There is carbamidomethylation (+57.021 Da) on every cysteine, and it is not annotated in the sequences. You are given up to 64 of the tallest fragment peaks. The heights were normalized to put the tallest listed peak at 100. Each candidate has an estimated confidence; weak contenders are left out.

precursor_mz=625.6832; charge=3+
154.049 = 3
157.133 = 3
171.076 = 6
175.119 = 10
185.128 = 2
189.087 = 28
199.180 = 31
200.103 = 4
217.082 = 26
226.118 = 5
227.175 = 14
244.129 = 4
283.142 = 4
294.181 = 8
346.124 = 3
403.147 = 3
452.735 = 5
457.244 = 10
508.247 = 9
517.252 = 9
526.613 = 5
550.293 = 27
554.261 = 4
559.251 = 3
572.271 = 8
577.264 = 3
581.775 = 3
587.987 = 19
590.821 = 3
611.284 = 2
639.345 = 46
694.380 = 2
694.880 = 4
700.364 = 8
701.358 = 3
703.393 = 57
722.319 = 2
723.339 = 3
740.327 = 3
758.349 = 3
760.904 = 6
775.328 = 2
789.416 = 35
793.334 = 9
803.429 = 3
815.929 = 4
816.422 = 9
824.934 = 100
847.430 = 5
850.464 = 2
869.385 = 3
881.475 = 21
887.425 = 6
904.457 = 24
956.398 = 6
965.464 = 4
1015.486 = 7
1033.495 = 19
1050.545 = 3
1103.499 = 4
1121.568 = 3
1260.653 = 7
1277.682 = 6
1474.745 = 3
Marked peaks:
m/z 157.13: internal-LA-CO
m/z 175.12: y1
m/z 185.13: internal-LA
m/z 199.18: a2
m/z 227.18: b2
m/z 244.13: internal-DK
m/z 526.61: y13^3
m/z 550.29: y14^3
m/z 587.99: y15^3
m/z 590.82: y9^2
m/z 639.35: y10^2
m/z 694.38: y11-H2O^2
m/z 694.88: y11-NH3^2
m/z 703.39: y11^2
m/z 760.90: y12^2
m/z 789.42: y13^2
m/z 803.43: y6
m/z 815.93: y14-H2O^2
m/z 816.42: y14-NH3^2
m/z 824.93: y14^2
m/z 881.48: y15^2
m/z 1260.65: y10-NH3
m/z 1277.68: y10
Potential peptides:
  ILAGDKPYITTEELRR (99%)
Mods: none | Elemental formula: C83H139N23O26 | Error: +0.9 ppm | Neutral mass: 1874.028 Da | Stretches of unproven order: Y8-T10, T11-R15

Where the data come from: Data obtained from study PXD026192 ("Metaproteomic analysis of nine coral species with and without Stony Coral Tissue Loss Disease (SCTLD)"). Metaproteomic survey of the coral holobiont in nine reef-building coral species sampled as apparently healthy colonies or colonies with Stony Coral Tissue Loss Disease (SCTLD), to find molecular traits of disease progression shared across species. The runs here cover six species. Recorded for this sample: organism: Dichocoenia stokesii; material: coral nubbin (tissue with skeleton). The proteins had been digested by trypsin. Mass spectrometer used: Orbitrap Fusion Lumos.